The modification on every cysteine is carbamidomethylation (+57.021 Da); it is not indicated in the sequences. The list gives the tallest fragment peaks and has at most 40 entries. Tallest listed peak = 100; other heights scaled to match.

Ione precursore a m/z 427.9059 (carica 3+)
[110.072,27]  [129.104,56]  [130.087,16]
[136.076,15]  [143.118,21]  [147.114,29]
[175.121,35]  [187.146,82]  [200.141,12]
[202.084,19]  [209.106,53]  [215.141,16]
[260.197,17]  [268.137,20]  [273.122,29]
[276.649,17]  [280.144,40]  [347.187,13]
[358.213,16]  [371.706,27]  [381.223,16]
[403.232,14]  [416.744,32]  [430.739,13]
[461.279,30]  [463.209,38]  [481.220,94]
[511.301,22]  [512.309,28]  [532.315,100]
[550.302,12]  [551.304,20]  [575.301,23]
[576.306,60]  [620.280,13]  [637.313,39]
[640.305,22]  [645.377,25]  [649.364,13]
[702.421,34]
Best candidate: AHASNVGIASNIK (almost certain, 99%)
Theoretical neutral mass: 1280.6837 Da
Error: +9.5 ppm
Interpreted peaks: y5+ at 532.315, b5+ at 481.220, y1-H2O+ at 129.104, b2+ at 209.106, b3+ at 280.144, b7+ at 637.313, b5-H2O+ at 463.209, y7+ at 702.421, y4+ at 461.279, ASN internal at 273.122, y1+ at 147.114, immonium H at 110.072, SN internal at 202.084, y2+ at 260.197, y1-NH3+ at 130.087, b7-NH3+ at 620.280

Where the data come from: Peptides were generated by digestion with trypsin. Mass spectrometer Orbitrap Fusion Lumos, fragmentation HCD.